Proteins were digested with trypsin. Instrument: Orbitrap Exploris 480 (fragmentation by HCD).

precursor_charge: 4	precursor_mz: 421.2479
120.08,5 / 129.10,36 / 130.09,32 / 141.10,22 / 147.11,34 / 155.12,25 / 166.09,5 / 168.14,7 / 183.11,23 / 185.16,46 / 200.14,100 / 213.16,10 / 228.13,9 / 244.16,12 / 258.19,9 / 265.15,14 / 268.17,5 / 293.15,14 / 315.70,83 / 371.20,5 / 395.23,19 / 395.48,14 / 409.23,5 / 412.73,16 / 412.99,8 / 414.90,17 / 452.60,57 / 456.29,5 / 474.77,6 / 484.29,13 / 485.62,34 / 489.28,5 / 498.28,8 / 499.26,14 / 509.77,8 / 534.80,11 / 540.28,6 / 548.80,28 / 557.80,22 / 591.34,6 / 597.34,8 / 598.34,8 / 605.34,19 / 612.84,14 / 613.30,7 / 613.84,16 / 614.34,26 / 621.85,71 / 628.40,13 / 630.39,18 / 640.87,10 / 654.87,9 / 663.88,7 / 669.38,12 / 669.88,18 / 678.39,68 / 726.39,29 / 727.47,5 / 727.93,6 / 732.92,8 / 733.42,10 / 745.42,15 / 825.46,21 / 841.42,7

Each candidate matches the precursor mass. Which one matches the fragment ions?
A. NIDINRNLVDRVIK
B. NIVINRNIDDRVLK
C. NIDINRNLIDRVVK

Answer: B (NIVINRNIDDRVLK).

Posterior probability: 99%
Interpreted peaks:
m/z 147.11: y(1)
m/z 258.19: y(4)(2+)
m/z 630.39: y(5)
m/z 315.70: y(5)(2+)
m/z 745.42: y(6)
m/z 621.85: y(10)(2+)
m/z 414.90: y(10)(3+)
m/z 678.39: y(11)(2+)
m/z 452.60: y(11)(3+)
m/z 727.93: y(12)(2+)
m/z 485.62: y(12)(3+)
m/z 228.13: b(2)
m/z 129.10: y(1)-18
m/z 130.09: y(1)-17
m/z 612.84: y(10)-18(2+)
m/z 669.38: y(11)-18(2+)
m/z 669.88: y(11)-17(2+)
m/z 200.14: a(2)
m/z 185.16: int. IV-28
m/z 213.16: int. IV
m/z 371.20: int. DRV
m/z 484.29: int. DRVL
m/z 498.28: int. INRN
m/z 499.26: int. RNID